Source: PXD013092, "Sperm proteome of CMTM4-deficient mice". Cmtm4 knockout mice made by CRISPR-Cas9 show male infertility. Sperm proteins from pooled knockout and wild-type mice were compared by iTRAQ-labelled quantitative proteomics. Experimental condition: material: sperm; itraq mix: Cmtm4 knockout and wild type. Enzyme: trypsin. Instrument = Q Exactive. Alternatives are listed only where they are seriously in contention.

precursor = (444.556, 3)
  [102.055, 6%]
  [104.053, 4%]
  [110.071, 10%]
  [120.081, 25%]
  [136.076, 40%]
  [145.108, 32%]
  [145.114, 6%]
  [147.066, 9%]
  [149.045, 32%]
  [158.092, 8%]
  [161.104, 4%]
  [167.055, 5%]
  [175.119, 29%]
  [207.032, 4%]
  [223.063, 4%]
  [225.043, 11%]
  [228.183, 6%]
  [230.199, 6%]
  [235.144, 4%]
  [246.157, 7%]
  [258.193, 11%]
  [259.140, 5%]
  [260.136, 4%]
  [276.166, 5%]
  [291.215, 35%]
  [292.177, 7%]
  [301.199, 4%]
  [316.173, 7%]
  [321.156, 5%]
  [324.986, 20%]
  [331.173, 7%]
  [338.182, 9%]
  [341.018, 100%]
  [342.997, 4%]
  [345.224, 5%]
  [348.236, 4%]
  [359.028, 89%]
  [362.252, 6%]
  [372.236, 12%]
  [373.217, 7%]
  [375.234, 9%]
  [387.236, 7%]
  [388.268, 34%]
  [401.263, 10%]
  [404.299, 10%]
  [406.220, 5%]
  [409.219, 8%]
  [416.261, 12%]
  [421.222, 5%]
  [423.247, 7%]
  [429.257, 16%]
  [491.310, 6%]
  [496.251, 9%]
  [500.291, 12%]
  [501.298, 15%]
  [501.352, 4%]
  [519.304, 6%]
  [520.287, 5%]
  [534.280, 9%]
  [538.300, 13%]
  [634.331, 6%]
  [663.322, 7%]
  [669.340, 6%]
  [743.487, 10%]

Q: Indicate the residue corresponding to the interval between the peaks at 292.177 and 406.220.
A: The distance between the peaks is 114.043, which fits the residue mass of asparagine (N), 114.043.

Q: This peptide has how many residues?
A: 9 residues in total.

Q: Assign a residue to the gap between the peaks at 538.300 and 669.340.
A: The gap equals 131.040 and corresponds to methionine (M), which has a residue mass of 131.040.

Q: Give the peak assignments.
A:
y1 +R: 175.12
y2 +T: 276.17
y3 +V: 375.23
y4 +Y: 538.30
y5 +M: 669.34
b1 +(itraq4)-F: 292.18
b2 +N: 406.22
b3 +Q: 534.28
b4 +E: 663.32
y1-17: 158.09
y2-17: 259.14
y4-18: 520.29
imm. E: 102.06
imm. M: 104.05
imm. F: 120.08
imm. Y: 136.08
tag ion: 145.11

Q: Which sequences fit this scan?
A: (itraq4)-FNQEMYVTR, firm

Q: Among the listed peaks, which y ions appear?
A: y1, y2, y3, y4 and y5.